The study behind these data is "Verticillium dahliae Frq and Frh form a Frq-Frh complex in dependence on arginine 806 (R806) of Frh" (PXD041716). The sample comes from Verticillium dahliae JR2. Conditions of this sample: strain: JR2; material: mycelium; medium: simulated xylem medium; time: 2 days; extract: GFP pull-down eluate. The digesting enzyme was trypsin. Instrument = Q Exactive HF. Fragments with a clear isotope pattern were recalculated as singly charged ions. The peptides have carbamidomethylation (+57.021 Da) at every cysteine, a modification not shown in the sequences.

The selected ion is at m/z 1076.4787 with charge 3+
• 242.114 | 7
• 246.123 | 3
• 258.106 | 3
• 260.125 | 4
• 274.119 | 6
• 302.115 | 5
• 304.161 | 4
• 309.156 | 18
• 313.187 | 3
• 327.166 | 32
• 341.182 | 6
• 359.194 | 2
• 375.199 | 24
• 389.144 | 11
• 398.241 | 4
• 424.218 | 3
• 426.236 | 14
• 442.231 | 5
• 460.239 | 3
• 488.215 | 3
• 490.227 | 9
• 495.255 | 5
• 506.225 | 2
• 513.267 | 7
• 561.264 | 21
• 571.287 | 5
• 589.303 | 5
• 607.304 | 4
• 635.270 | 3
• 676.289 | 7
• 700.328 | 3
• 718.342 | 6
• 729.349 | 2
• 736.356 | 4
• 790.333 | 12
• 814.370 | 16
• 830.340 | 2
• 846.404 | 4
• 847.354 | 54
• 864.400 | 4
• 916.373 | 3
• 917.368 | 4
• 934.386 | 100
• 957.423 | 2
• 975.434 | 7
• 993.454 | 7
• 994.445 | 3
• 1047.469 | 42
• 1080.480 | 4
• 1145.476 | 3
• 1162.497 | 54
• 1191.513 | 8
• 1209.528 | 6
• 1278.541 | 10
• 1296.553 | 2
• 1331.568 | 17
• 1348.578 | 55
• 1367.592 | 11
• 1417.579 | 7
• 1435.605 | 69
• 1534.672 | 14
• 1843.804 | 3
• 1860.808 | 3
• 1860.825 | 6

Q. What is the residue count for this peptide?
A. Residue count: 30.

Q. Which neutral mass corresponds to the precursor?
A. 3226.414 Da. Working: subtract the proton mass 1.00728 from the m/z, then multiply by 3.

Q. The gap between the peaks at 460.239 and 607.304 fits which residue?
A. Gap of 147.065 observed, consistent with residue mass 147.068 for phenylalanine (F).

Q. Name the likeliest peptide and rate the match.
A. TGTVTFEQESESAPTQVSWDISGNDADAER
Estimated probability: 99%

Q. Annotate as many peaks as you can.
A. {"304.16": "y2", "375.20": "y3", "490.23": "y4", "561.26": "y5", "676.29": "y6", "790.33": "y7", "847.35": "y8", "934.39": "y9", "1047.47": "y10", "1162.50": "y11", "1348.58": "y12", "1435.61": "y13", "1534.67": "y14", "1860.83": "y17", "260.13": "b3", "359.19": "b4", "460.24": "b5", "607.30": "b6", "736.36": "b7", "864.40": "b8", "993.45": "b9", "1080.48": "b10", "1209.53": "b11", "1296.55": "b12", "1367.59": "b13", "916.37": "y9-H2O", "917.37": "y9-NH3", "1145.48": "y11-NH3", "1331.57": "y12-NH3", "1417.58": "y13-H2O", "1843.80": "y17-NH3", "957.42": "y18-H2O++", "242.11": "b3-H2O", "341.18": "b4-H2O", "442.23": "b5-H2O", "589.30": "b6-H2O", "718.34": "b7-H2O", "846.40": "b8-H2O", "975.43": "b9-H2O", "1191.51": "b11-H2O", "1278.54": "b12-H2O", "246.12": "internal SW-CO", "258.11": "internal EQ", "274.12": "internal SW", "302.12": "internal WD", "309.16": "internal PTQ-H2O", "327.17": "internal PTQ", "389.14": "internal SWD", "426.24": "internal PTQV", "488.22": "internal VSWD", "506.23": "internal TFEQ", "513.27": "internal PTQVS"}

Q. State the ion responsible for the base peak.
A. Identity of m/z 934.386: y9 - the last 9 residues (SGNDADAER), charge 1+.

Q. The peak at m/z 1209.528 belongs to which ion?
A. The peak at m/z 1209.528 comes from b11, that is, the first 11 residues (TGTVTFEQESE), charge 1+.